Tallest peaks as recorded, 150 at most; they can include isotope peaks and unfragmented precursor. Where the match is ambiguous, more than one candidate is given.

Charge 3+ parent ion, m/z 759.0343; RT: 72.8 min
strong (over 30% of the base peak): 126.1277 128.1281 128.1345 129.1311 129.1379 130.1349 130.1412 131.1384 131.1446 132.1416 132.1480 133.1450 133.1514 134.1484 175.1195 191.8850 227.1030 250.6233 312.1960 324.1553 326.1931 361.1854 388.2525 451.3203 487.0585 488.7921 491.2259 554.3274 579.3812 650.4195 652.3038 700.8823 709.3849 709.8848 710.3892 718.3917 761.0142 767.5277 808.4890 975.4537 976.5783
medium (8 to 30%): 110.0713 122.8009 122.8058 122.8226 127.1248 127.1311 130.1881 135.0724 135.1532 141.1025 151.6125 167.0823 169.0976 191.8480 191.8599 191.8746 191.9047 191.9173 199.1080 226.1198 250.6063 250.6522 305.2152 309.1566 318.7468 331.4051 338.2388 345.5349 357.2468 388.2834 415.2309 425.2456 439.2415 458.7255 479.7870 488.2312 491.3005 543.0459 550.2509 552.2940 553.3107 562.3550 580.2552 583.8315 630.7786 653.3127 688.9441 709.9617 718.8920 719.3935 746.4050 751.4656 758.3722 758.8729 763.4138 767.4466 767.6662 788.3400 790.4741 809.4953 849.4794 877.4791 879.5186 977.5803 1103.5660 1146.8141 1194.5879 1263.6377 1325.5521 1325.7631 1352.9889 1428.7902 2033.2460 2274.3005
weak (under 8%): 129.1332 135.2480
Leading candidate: (+304.21)-T(+79.97)PS(+79.97)PPEPEPAGTAQK(+304.21)
Est. probability: 0.99
Modified residues: a TMTpro tag on the N-terminus, phosphorylation on T1, phosphorylation on S3 and a TMTpro tag on K15 | Calculated monoisotopic mass: 2274.0831 Da | Mass error: -0.9 ppm | Intensity explained: 44% | Bonds covered: 9 of 14 | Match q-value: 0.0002 | Source protein: Breast carcinoma-amplified sequence 1 homolog (Bcas1, Q80YN3) | Species: Mus musculus | Residues the ladder does not order: T1-S3, P4-P7
Annotated peaks:
451.3203,y1
652.3038,b3-H3PO4
488.7921,y7²⁺
579.3812,y2
131.1446,tag reporter
130.1349,tag reporter
976.5783,y7
650.4195,y3
134.1484,tag reporter
132.1480,tag reporter
131.1384,tag reporter
808.4890,y5
133.1514,tag reporter
126.1277,tag reporter
132.1416,tag reporter
130.1412,tag reporter
975.4537,b6-H3PO4
128.1281,tag reporter
133.1450,tag reporter
128.1345,tag reporter
324.1553,PPE internal
129.1379,tag reporter
129.1311,tag reporter
479.7870,y7-H2O²⁺
127.1248,tag reporter
127.1311,tag reporter
550.2509,PPEPE internal
809.4953,y5 M+1
751.4656,y4
562.3550,y2-NH3
653.3127,b3-H3PO4 M+1
226.1198,PAG internal
305.2152,cleaved tag
763.4138,y12²⁺
977.5803,y7 M+1
553.3107,y8²⁺
790.4741,y5-H2O
879.5186,y6
135.1532,tag reporter
129.1332,tag reporter

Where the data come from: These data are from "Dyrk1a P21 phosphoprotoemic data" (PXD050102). The sample originates from Mus musculus. The sample: material: whole brain; time: postnatal day 21; extract: phosphopeptide immunoaffinity enrichment. Proteins were digested with trypsin. The instrument in this experiment was Orbitrap Fusion; ions were fragmented by HCD.